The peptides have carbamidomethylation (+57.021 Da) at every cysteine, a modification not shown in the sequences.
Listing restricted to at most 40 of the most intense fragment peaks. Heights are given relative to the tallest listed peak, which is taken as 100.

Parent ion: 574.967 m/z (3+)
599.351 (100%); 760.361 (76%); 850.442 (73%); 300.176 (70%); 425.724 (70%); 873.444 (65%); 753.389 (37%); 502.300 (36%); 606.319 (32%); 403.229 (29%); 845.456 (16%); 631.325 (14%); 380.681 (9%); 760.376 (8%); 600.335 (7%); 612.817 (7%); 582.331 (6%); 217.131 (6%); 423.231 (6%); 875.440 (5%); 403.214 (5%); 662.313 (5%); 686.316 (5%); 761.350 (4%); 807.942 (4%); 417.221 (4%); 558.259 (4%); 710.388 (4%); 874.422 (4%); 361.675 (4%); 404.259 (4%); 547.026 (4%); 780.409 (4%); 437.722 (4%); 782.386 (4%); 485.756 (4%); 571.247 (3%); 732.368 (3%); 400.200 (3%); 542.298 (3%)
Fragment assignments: y3 (404.259), y5 (606.319), y6 (753.389), y7 (850.442), y7++ (425.724), y13++ (780.409), b3 (417.221), b5 (631.325), b6 (760.361), b6++ (380.681), b7 (873.444), b8++ (485.756), b3-NH3 (400.200), a6 (732.368)
Top candidate: YPRVDEIPFDSTRK
ID confidence: 99%
Could also be: nothing close
PTMs: none
Explained intensity: 53%
Backbone bonds with an ion: 8 of 13
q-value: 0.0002
Organism: Candidatus Lokiarchaeum
Observed mass: 1721.879 Da

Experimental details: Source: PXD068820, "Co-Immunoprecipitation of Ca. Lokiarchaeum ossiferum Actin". The sample was taken from Candidatus Lokiarchaeum ossiferum. Recorded for this sample: material: formaldehyde-crosslinked cell lysate; treatment: IgG beads (control); extract: immunoprecipitation, on-bead digest. The digesting enzyme was trypsin. Mass spectrometer: timsTOF HT.